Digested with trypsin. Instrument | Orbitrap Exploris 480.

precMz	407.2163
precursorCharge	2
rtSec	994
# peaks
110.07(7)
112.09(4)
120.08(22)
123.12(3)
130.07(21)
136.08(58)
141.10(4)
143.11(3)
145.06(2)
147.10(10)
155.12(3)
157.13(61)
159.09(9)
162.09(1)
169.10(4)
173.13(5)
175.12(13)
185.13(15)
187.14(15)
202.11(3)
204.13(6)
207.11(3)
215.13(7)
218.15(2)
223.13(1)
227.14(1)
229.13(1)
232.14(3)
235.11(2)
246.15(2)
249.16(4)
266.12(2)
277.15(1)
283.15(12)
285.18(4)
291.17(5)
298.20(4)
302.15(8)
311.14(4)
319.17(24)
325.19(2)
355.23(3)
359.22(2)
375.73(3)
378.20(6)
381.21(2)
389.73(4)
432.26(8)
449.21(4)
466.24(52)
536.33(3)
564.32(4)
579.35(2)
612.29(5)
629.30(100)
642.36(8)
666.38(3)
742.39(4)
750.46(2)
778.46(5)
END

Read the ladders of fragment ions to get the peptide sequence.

The uncharged mass of the precursor at m/z 407.2163 (2+) is 812.418 Da.

Here is the y series, read from the C-terminus and starting from water plus a proton (19.018):
y1 175.12: +156.10 = R
y2 232.14: +57.02 = G
y3 319.17: +87.03 = S
y4 466.24: +147.07 = F
y5 629.30: +163.06 = Y
y6 742.39: +113.09 = L/I
Intact peptide (MH+) less the final y ion: 71.04 = A

The match is ALYFSGR (calculated mass 812.418 Da). Telling L from I takes more than these masses.

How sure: 99%
Fragment matches: 175.12 y1; 232.14 y2; 319.17 y3; 466.24 y4; 629.30 y5; 742.39 y6; 185.13 b2; 302.15 y3-NH3; 449.21 y4-NH3; 157.13 a2; 145.06 internal SG; 249.16 internal LY-CO; 277.15 internal LY; 283.15 internal YF-CO; 311.14 internal YF; 120.08 imm F; 136.08 imm Y